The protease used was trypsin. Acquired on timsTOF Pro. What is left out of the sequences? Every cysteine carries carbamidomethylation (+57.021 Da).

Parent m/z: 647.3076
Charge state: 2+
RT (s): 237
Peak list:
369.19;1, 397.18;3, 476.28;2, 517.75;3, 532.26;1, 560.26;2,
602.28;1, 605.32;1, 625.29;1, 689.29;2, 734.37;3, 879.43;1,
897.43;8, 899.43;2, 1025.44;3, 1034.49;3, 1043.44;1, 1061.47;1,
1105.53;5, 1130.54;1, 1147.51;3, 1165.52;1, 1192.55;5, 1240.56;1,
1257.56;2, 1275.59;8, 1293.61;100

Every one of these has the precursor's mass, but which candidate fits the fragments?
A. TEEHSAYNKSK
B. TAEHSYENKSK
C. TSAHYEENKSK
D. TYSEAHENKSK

C = TSAHYEENKSK.

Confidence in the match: 0.99
Peak labels:
1293.61,precursor
897.43,y7
1192.55,y10
1105.53,y9
1034.49,y8
517.75,y8(2+)
734.37,y6
1147.51,b10
397.18,b4
560.26,b5
689.29,b6
476.28,y4
605.32,y5
1043.44,b9-NH3
879.43,y7-H2O
369.19,a4